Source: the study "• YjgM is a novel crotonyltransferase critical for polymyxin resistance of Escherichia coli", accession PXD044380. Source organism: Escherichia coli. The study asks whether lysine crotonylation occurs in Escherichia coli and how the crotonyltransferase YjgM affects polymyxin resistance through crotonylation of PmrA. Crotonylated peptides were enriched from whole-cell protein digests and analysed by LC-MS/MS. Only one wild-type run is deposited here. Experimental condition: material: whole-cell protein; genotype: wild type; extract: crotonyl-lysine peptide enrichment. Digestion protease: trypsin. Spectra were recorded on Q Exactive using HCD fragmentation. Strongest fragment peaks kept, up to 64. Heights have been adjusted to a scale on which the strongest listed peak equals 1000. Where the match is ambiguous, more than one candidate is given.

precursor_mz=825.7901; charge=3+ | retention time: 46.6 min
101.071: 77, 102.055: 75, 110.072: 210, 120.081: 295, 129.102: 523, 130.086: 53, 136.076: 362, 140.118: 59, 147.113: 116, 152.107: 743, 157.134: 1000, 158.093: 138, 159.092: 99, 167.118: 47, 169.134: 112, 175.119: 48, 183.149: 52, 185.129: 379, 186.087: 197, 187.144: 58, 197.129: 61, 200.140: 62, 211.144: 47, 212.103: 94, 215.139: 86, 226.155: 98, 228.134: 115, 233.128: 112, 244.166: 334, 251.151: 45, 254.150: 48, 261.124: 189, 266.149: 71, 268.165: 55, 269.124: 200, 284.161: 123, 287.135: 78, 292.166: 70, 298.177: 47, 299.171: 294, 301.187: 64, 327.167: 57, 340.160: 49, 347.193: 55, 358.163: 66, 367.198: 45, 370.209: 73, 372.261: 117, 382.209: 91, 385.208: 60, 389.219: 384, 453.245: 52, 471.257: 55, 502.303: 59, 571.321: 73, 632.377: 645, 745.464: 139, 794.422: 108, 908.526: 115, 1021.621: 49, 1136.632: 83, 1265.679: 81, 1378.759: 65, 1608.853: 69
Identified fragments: 147.113 = y1 +K, 244.166 = y2 +P, 372.261 = y3 +K, 268.165 = y4 2+ +Y, 632.377 = y5 +P, 745.464 = y6 +L, 908.526 = y7 +Y, 1136.632 = y9 +DL, 1265.679 = y10 +E, 1378.759 = y11 +L, 1608.853 = y13 +TE, 185.129 = b2 +AI, 299.171 = b3 +N, 370.209 = b4 +A, 471.257 = b5 +T, 129.102 = y1-H2O, 130.086 = y1-NH3, 226.155 = y2-H2O, 167.118 = b2-H2O, 453.245 = b5-H2O, 157.134 = a2, 158.093 = int(NA-CO), 183.149 = int(LP-CO), 186.087 = int(NA), 187.144 = int(TL-CO), 197.129 = int(TL-H2O), 200.140 = int(IN-CO), 211.144 = int(LP), 215.139 = int(TL), 228.134 = int(IN), 233.128 = int(PY-CO), 261.124 = int(PY), 266.149 = int(SK(+68.03)-H2O), 269.124 = int(NAT-H2O), 284.161 = int(SK(+68.03)), 287.135 = int(NAT), 292.166 = int(YK), 298.177 = int(K(+68.03)T), 358.163 = int(LED), 367.198 = int(SK(+68.03)T-H2O), 385.208 = int(SK(+68.03)T), 389.219 = int(PYK), 502.303 = int(LPYK), 102.055 = Imm-E, 136.076 = Imm-Y
Hits:
- AINATLSK(+68.03)TELEDLYLPYKPK (probable)
Formula: C115H183N25O35
Precursor mass error: +7.1 ppm
Explained intensity: 75%
Cleavages seen: 15 of 20
Protein: Protein YhgF (yhgF, P46837)
Position in protein: 90-110
Species: Escherichia coli
Residues the ladder does not order: A1-I2, L6-K8, T9-E10, D13-L14